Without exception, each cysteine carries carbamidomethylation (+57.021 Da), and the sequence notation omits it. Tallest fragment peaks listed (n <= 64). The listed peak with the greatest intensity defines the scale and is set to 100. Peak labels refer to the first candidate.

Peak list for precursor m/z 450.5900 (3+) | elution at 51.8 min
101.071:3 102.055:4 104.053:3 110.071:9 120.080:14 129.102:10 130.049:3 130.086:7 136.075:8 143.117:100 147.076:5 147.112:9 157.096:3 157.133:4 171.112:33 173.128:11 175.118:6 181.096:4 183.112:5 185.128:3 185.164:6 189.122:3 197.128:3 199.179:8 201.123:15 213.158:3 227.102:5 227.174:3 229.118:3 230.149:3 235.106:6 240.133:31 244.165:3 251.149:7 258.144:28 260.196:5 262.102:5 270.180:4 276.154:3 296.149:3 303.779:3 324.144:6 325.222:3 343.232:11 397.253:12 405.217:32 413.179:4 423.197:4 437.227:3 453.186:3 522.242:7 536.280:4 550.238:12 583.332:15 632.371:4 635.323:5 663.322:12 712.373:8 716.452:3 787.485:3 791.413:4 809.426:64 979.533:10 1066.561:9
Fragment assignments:
102.055,Imm-E
110.071,Imm-H
129.102,y1-H2O
130.086,y1-NH3
143.117,a2
147.112,y1
171.112,b2
173.128,internal LS-CO
183.112,internal LS-H2O
185.164,internal VL-CO
201.123,internal LS
213.158,internal VL
227.102,internal PE
240.133,internal LSG-H2O
251.149,internal HL
258.144,internal LSG
260.196,y2
296.149,internal WH-CO
324.144,internal WH
397.253,y3
405.217,y6²⁺
413.179,internal PEW
437.227,internal WHL
453.186,internal EWH
550.238,internal PEWH
583.332,y4
663.322,internal PEWHL
712.373,y5
791.413,y6-H2O
809.426,y6
979.533,y8
1066.561,y9
Interpretation: AVLSGIPEWHLK - 0.99
Formula: C64H100N16O16; Precursor mass error: -1.6 ppm; Matched intensity: 77%; Bonds covered: 9 of 11; Cleavage: one end was not made by the enzyme; Stretches of unproven order: A1-V2, G5-I6

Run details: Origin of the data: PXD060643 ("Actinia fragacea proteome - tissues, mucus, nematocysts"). Organism of origin: Actinia fragacea. The sample: extract: SDT buffer protein extract, trypsin digest. Protease for the digest: trypsin. Instrument: Q Exactive HF; fragmentation: HCD.